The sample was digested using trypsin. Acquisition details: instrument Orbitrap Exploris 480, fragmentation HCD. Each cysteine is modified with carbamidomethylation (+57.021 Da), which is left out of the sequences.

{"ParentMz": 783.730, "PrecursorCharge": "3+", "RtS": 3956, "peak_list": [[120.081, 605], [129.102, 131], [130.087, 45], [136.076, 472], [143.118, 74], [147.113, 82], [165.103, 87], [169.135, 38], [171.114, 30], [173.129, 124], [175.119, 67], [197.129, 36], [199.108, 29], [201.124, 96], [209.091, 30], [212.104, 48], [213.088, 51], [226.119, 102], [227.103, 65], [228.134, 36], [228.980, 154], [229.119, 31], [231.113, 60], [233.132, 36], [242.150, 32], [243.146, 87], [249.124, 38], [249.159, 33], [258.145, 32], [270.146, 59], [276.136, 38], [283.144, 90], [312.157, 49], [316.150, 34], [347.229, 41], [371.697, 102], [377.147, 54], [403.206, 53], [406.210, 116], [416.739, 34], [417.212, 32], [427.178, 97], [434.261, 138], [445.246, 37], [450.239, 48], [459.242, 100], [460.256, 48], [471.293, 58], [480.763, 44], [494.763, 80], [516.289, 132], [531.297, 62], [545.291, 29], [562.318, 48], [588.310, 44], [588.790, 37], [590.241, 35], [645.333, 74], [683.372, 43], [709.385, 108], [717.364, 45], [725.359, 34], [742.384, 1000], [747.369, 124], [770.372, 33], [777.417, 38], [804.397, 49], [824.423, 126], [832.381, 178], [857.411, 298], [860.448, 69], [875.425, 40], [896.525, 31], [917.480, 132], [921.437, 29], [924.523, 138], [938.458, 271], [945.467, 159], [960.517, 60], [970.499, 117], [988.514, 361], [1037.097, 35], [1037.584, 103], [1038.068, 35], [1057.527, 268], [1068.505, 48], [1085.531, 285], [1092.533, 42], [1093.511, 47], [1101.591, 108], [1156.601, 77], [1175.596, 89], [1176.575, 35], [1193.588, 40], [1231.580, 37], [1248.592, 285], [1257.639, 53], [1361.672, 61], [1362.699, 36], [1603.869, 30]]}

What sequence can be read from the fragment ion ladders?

Neutral mass 2348.168 Da (precursor m/z 783.730, 3+).

The y-ion series, read from the C-terminus, with a start of 19.018 (water plus a proton):
y1 175.119: +156.101 = R
y3 403.206: +228.087 = a gap, perhaps M + P, or N + N
y4 516.289: +113.083 = L/I
y5 645.333: +129.044 = E
y6 742.384: +97.051 = P
y7 857.411: +115.027 = D
y8 970.499: +113.088 = L/I
y9 1057.527: +87.028 = S
y10 1156.601: +99.074 = V
y11 1257.639: +101.038 = T
Intact peptide (MH+) less the final y ion: 1091.54 = an unresolved gap

The b ions, taken from the N-terminus, build up from a proton (1.007):
b2 243.146: +242.139 = a gap, perhaps E + L/I, or K + N
b3 406.210: +163.064 = Y
b(n) 717.364: +311.154 = an unresolved gap
b(n) 832.381: +115.017 = D
b(n) 945.467: +113.086 = L/I
b(n) 1092.533: +147.066 = F
b(n) 1193.588: +101.055 = T

Putting the steps together: [242.139 Da]Y[311.154 Da]DLFTVSLDPEL[228.087 Da]R. This is not a full sequence. L is written for L/I.

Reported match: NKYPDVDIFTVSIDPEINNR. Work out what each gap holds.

The gap of 242.139 is NK, calculated 242.138.
The gap of 311.154 is PDV, calculated 311.148.
The gap of 228.087 is NN, calculated 228.086.
The whole peptide comes to 2348.165 Da, against 2348.168 measured.

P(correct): 99%
Assigned peaks: imm. F = 120.08 | imm. Y = 136.08 | internal-TV-CO = 173.13 | y1 = 175.12 | internal-PE-CO = 199.11 | internal-TV = 201.12 | internal-PE-H2O = 209.09 | internal-PD = 213.09 | b2-NH3 = 226.12 | internal-PE = 227.10 | internal-IN = 228.13 | internal-DI = 229.12 | internal-FT-H2O = 231.11 | b2 = 243.15 | internal-FT = 249.12 | internal-PDV = 312.16 | internal-SID = 316.15 | y6 2+ = 371.70 | y3 = 403.21 | b3 = 406.21 | y4 = 516.29 | b10-NH3 2+ = 588.79 | y5 = 645.33 | b6 = 717.36 | y6-NH3 = 725.36 | y6 = 742.38 | b14 2+ = 804.40 | b7 = 832.38 | y7 = 857.41 | a8 = 917.48 | b8 = 945.47 | y8 = 970.50 | y9 = 1057.53 | b9 = 1092.53 | y10 = 1156.60 | b10-NH3 = 1176.58 | b10 = 1193.59 | y11 = 1257.64 | b12-H2O = 1361.67